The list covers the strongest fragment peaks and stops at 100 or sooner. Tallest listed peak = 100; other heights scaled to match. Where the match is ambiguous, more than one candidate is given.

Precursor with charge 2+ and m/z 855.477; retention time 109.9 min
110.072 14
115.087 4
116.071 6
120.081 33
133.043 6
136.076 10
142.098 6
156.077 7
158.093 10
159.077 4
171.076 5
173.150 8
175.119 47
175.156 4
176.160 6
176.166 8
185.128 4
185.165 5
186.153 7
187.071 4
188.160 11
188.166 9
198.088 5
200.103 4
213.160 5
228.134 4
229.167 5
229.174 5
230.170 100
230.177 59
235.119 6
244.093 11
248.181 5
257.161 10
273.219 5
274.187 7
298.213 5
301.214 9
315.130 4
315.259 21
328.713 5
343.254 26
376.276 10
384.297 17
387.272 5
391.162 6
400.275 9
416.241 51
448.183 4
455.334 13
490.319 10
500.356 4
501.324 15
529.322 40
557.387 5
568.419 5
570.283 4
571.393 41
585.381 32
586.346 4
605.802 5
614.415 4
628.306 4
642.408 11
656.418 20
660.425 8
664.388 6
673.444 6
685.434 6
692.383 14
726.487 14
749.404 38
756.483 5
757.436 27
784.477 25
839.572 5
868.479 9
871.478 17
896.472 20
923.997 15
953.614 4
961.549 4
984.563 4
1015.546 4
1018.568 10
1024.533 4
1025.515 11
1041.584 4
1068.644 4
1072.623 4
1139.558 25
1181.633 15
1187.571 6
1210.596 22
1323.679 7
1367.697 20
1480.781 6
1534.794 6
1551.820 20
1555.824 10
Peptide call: [+229.1629]-LGEYGFQ[+0.9840]NALIVR
Reliability: weak, 60%
Close rivals: [+229.1629]-LGEYGFQN[+0.9840]ALIVR [weak, 40%]
Precursor neutral mass: 1708.939 Da
Peak identities (first sequence):
y1: 175.12
y2: 274.19
y3: 387.27
y4: 500.36
y5: 571.39
y6: 685.43
y8: 961.55
y9: 1018.57
y10: 1181.63
y12: 1367.70
b1: 343.25
b2: 400.28
b3: 529.32
b4: 692.38
b5: 749.40
b6: 896.47
b7: 1025.52
b8: 1139.56
b9: 1210.60
b10: 1323.68
y1-NH3: 158.09
y2-NH3: 257.16
a1: 315.26
a3: 501.32
a4: 664.39
a6: 868.48
ALI internal: 298.21
Q[+0.9840]NA internal: 315.13
FQ[+0.9840]N internal: 391.16
GFQ[+0.9840]N internal: 448.18
imm(F): 120.08
imm(Y): 136.08
whole tag: 230.17

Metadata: Organism of origin: Homo sapiens. Conditions of this sample: run type: fraction series; material: cells; fraction: 5. Digestion enzyme: trypsin. For these measurements the instrument was Q Exactive HF and fragmentation was done by HCD.